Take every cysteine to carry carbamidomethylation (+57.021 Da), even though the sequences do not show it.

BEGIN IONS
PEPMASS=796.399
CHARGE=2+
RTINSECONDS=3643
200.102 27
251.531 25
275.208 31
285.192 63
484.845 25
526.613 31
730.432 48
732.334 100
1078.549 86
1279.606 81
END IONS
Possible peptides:
* AAGISNPEGIEYDKK, fairly high
Calculated monoisotopic mass: 1590.7890 Da
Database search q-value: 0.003
Neutral mass: 1590.783 Da
Residues whose order the peaks leave open: A1-G3, S5-N6, P7-D13
Ion assignments:
m/z 200.102: b3
m/z 275.208: y2
m/z 1078.549: y9
m/z 1279.606: y11

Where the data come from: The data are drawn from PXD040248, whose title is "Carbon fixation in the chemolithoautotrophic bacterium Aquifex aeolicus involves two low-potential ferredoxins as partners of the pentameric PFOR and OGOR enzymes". Sample species: Aquifex aeolicus. Recorded for this sample: strain: VF5; material: cells; medium: SME mineral medium with thiosulfate under H2/CO2; time: late exponential phase; extract: total protein extract (5% SDS), S-Trap digestion. Cleavage enzyme: trypsin. Instrument used: Q Exactive. Fragmentation used: HCD.